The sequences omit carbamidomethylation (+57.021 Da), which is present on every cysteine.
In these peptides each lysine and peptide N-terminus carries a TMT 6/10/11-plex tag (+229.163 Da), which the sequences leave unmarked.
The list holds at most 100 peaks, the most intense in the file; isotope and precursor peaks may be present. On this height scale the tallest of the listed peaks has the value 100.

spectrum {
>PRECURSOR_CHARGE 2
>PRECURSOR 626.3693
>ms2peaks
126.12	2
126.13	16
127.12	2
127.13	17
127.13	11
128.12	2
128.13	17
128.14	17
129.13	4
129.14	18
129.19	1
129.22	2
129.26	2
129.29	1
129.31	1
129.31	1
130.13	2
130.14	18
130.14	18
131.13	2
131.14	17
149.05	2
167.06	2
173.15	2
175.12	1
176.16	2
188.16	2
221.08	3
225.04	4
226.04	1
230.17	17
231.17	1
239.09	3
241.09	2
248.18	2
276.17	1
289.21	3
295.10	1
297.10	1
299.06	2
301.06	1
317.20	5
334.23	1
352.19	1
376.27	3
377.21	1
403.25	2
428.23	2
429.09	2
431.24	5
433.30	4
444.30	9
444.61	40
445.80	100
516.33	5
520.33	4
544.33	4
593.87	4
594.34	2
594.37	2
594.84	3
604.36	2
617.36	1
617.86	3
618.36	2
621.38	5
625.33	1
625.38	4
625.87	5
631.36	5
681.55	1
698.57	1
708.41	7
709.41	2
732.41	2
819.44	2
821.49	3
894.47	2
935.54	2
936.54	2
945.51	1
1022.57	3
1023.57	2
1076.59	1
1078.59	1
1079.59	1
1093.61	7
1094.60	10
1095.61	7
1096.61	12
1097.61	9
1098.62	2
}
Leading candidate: SNLSTSGK (confidence 0.99)
Modifications: only the fixed ones; Molecular formula: C47[13C]8H96N12[15N]2O18; Calculated mass: 1250.7236 Da; Precursor mass error: +0.3 ppm; Share of listed intensity explained: 46%; Bond coverage: 7 of 7; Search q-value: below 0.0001; Order not shown by the fragments: none
Fragment assignments: tag reporter = 130.14; tag reporter = 130.14; tag reporter = 129.14; tag reporter = 128.13; tag reporter = 128.14; intact tag = 230.17; tag reporter = 131.14; tag reporter = 127.13; tag reporter = 126.13; tag reporter = 127.13; y5 = 708.41; a3 = 516.33; b2 = 431.24; b1 = 317.20; b4 = 631.36; y4 = 621.38; tag reporter = 129.13; y3 = 520.33; b3 = 544.33; y2 = 433.30; y1 = 376.27; a1 = 289.21; y6 = 821.49; y7 = 935.54; tag reporter = 130.13; tag reporter = 128.12; tag reporter = 131.13; tag reporter = 126.12; tag reporter = 127.12; b5 = 732.41; a2 = 403.25; y5 M+1 = 709.41; b6 = 819.44; y7 M+1 = 936.54; parent-18^2+ = 617.36; intact tag M+1 = 231.17

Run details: Sampled organism(s): Rattus norvegicus. Sample conditions: strain: INS-1E; material: cell lysate; medium: Krebs-Ringer bicarbonate HEPES buffer; multiplexed conditions: high glucose 16.7 mM and low glucose 2.5 mM at 5, 30 and 60 min. Enzymatic digestion was performed using trypsin. The instrument used was LTQ Orbitrap Elite.